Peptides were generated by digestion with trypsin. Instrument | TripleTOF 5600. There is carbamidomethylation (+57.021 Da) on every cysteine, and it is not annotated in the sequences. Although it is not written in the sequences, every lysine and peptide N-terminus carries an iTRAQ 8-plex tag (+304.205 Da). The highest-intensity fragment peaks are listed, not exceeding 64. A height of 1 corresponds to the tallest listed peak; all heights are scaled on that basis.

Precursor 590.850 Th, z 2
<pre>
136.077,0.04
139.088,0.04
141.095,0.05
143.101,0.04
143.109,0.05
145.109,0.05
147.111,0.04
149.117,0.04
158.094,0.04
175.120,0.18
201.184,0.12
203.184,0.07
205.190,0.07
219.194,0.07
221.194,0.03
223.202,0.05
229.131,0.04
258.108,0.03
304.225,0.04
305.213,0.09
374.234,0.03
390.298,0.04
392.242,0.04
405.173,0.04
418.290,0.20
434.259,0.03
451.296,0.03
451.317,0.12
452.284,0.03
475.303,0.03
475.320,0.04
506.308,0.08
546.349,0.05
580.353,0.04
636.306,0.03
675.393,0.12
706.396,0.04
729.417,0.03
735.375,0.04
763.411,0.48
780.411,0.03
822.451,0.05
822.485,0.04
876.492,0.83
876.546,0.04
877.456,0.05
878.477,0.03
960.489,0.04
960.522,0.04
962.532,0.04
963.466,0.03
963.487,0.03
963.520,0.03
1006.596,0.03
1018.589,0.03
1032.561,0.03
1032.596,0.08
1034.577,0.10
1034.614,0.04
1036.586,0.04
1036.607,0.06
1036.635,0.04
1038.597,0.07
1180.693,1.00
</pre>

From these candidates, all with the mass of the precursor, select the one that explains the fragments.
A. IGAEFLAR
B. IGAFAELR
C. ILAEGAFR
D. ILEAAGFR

A fits best. Tally of matched b and y ions: 10 for A, 7 for B, 4 for C and 4 for D.

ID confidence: 0.99
Identified fragments: [(158.094, "y1-NH3+"), (175.120, "y1+"), (229.131, "y2-NH3+"), (258.108, "int GAE"), (305.213, "intact tag"), (390.298, "a1+"), (418.290, "b1+"), (475.320, "b2+"), (506.308, "y4+"), (546.349, "b3+"), (675.393, "b4+"), (706.396, "y6+"), (763.411, "y7+"), (822.451, "b5+"), (1006.596, "b7+"), (1180.693, "parent+")]